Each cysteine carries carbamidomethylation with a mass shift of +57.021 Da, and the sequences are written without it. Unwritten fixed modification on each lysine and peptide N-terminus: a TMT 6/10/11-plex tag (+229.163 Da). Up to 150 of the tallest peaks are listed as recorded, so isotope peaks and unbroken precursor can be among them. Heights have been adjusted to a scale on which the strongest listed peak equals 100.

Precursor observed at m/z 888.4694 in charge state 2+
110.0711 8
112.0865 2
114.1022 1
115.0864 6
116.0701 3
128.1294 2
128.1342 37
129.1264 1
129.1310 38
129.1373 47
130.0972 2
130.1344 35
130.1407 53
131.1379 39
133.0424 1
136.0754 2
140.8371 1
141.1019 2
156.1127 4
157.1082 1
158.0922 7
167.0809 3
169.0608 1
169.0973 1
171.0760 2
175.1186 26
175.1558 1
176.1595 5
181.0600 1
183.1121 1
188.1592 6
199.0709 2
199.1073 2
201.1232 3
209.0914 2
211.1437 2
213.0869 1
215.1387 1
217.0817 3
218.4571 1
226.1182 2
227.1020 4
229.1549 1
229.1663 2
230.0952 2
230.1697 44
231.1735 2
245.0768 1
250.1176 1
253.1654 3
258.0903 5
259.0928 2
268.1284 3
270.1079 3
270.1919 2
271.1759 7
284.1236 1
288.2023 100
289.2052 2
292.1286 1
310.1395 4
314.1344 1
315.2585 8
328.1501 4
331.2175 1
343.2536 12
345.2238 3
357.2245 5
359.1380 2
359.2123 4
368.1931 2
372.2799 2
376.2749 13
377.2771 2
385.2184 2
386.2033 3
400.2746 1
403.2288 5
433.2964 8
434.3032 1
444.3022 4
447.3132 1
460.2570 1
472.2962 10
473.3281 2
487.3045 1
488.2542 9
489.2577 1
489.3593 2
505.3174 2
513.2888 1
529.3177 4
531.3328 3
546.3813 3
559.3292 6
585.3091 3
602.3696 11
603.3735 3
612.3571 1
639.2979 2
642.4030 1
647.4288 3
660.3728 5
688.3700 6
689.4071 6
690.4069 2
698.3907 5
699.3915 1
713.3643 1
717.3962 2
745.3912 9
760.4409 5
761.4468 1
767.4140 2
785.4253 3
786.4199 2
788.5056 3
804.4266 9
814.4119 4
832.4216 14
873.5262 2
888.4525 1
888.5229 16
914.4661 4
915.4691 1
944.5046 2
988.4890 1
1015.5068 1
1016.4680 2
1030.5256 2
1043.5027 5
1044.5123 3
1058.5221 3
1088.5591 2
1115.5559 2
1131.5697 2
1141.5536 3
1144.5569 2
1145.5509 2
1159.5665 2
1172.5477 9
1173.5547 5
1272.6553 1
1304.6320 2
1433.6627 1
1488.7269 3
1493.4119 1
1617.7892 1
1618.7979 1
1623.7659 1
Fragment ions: 175.1186 -> y1 +R; 288.2023 -> y2 +L; 403.2288 -> y3 +N[+0.9840]; 944.5046 -> y8; 1088.5591 -> y10 +GS; 1304.6320 -> y12 +SE; 1433.6627 -> y13 +E; 343.2536 -> b1 +L; 472.2962 -> b2 +E; 559.3292 -> b3 +S; 688.3700 -> b4 +E; 745.3912 -> b5 +G; 832.4216 -> b6 +S; 1058.5221 -> b8 +PE; 1159.5665 -> b9 +T; 1272.6553 -> b10 +L; 1488.7269 -> b12 +TN[+0.9840]; 157.1082 -> y1-H2O; 158.0922 -> y1-NH3; 270.1919 -> y2-H2O; 271.1759 -> y2-NH3; 385.2184 -> y3-H2O; 386.2033 -> y3-NH3; 814.4119 -> b6-H2O; 1141.5536 -> b9-H2O; 315.2585 -> a1; 444.3022 -> a2; 531.3328 -> a3; 660.3728 -> a4; 717.3962 -> a5; 804.4266 -> a6; 1030.5256 -> a8; 1131.5697 -> a9; 199.0709 -> internal ES-H2O; 199.1073 -> internal PE-CO; 209.0914 -> internal PE-H2O; 215.1387 -> internal TL; 217.0817 -> internal ES; 227.1020 -> internal PE; 310.1395 -> internal PET-H2O; 314.1344 -> internal SPE; 328.1501 -> internal PET; 112.0865 -> imm(R-NH3); 230.1697 -> whole tag; 128.1294 -> reporter; 128.1342 -> reporter; 129.1264 -> reporter; 129.1310 -> reporter; 129.1373 -> reporter; 130.1344 -> reporter; 130.1407 -> reporter; 131.1379 -> reporter; 231.1735 -> whole tag+i; 289.2052 -> y2+i
Possible identities:
1. LESEGSPETLTN[+0.9840]LR	probable
Mods: deamidation on N12
Intensity explained: 69%
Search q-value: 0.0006
Protein: Very-long-chain (3R)-3-hydroxyacyl-CoA dehydratase 3 (HACD3, Q9P035)
Location: 133-146
Species: Homo sapiens
Residues the ladder does not order: P7-E8

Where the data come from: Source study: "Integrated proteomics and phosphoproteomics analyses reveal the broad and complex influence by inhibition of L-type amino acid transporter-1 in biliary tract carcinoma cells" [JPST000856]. Sampled organism(s): Homo sapiens. Recorded for this sample: strain: KKU-213; material: biliary tract cancer cells; extract: whole proteome. Protein digestion was performed with trypsin. Spectra from Q Exactive.